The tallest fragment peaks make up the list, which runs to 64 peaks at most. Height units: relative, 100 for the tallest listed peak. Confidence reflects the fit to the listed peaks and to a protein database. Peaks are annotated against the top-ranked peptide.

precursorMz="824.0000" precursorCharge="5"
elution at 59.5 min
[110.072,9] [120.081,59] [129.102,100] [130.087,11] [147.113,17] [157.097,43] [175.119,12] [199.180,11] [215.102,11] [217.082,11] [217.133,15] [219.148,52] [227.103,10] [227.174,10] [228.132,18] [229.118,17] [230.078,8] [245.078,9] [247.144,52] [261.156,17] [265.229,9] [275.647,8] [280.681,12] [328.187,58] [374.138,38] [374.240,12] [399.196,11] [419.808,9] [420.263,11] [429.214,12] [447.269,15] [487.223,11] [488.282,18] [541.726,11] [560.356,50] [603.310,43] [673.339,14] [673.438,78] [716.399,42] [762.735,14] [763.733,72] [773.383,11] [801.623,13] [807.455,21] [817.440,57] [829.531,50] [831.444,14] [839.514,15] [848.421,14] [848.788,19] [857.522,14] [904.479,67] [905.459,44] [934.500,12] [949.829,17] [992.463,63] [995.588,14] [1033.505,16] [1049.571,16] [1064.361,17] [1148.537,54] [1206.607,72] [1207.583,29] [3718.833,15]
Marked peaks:
a2	129.102
PVLHLI internal	673.438
y8	904.479
immonium F	120.081
y7	817.440
y10	1148.537
PVLHL internal	560.356
b8	829.531
y5	603.310
b2	157.097
y6	716.399
y4	488.282
y1	147.113
y2	261.156
y9	1033.505
PVLH internal	447.269
y3	374.240
PSPF internal	429.214
y1-NH3	130.087
immonium H	110.072
Sequence: GVPVLHLIPSPFPEVWHTMDDNEENLDESTIDNLNK with an M+1 precursor
Estimated probability: 0.80
Alternatives: GVPVLHLIPSPFPEVWHTMDDN(+0.98)EENLDESTIDNLNK (prob. 0.05)
Observed mass: 4114.964 Da (M+1 peak)

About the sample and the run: Sampled organism(s): Homo sapiens. Enzyme: trypsin. MS/MS fragmentation: HCD.